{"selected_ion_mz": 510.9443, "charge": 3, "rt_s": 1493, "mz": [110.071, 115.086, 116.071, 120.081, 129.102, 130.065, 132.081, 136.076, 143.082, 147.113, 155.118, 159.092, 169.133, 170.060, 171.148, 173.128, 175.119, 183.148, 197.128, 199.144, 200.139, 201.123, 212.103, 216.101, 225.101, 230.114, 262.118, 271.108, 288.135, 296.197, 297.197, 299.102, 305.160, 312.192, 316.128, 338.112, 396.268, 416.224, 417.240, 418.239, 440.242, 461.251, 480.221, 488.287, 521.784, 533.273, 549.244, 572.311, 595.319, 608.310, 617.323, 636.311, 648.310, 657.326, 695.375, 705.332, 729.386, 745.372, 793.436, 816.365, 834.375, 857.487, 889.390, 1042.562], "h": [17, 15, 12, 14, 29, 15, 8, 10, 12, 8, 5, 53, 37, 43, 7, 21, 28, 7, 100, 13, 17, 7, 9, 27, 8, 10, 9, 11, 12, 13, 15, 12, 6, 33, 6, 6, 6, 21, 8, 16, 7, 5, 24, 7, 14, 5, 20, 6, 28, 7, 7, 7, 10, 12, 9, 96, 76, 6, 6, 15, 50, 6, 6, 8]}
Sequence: KWEATLKQIEER
Conf.: 0.90
PTMs: none | Formula: C68H111N19O21 | Calculated mass: 1529.8202 Da | Precursor mass error: -6.0 ppm | Explained intensity: 17% | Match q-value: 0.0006 | From protein: DNA-directed primase/polymerase protein (PRIMPOL, Q08DZ8) | Residues: 4-15 | Organism: Bos taurus | Measured neutral mass: 1529.811 Da
Fragment ions:
159.092 → immonium W
175.119 → y1
416.224 → a3
657.326 → y5-NH3
729.386 → b6
857.487 → b7
Probably mixed in: WEGVNMER, charge 2, m/z 510.73; its peaks: b2 316.128, y4 549.244, y5 648.310, y6 705.332, y7 834.375

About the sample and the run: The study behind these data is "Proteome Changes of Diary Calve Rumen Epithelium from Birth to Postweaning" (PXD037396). The sample under study is from Bos taurus. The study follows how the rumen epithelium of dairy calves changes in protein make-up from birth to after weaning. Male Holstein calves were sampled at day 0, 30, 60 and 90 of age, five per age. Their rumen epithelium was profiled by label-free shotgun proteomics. Sample conditions: strain: Holstein; material: rumen epithelium. Digest: trypsin. Recorded with HCD fragmentation (instrument: Q Exactive HF).